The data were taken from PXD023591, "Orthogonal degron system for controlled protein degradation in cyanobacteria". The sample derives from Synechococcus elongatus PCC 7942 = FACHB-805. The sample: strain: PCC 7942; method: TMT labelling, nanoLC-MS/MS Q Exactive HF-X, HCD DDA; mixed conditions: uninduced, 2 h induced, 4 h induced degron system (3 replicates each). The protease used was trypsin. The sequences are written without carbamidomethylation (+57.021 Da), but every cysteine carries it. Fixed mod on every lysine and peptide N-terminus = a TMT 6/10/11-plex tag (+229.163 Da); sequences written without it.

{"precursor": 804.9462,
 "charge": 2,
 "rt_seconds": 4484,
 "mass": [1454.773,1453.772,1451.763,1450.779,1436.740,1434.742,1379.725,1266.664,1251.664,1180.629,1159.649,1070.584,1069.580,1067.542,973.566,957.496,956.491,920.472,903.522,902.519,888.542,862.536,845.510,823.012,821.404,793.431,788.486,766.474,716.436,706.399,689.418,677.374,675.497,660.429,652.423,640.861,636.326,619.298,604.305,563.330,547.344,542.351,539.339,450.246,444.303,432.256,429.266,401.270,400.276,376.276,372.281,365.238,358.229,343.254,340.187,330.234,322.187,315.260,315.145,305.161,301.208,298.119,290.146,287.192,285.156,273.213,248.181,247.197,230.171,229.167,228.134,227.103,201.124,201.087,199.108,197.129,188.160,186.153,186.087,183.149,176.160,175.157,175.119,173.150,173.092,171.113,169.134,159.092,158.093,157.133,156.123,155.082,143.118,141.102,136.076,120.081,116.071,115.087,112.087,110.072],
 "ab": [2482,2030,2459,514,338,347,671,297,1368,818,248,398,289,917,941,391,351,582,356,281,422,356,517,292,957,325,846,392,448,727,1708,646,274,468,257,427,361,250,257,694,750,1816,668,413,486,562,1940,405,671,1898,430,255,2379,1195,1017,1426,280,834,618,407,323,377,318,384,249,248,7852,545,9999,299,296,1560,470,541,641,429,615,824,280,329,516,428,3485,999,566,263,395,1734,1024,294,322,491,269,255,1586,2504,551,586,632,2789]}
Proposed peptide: QALFVGQWQFR - confident, 99%
Precursor mass error: +0.2 ppm
Intensity explained: 42%
Bonds covered: 10 of 10
Precursor neutral mass: 1607.878 Da
What each peak is: 112.087: Imm-R-NH3, 120.081: Imm-F, 158.093: y1-NH3, 159.092: Imm-W, 175.119: y1, 230.171: cleaved tag, 285.156: internal VGQ, 305.161: y2-NH3, 322.187: y2, 330.234: a1, 358.229: b1, 401.270: a2, 429.266: b2, 450.246: y3, 542.351: b3, 619.298: y4-NH3, 636.326: y4, 689.418: b4, 788.486: b5, 821.404: y6, 845.510: b6, 920.472: y7, 973.566: b7, 1067.542: y8, 1159.649: b8, 1180.629: y9, 1251.664: y10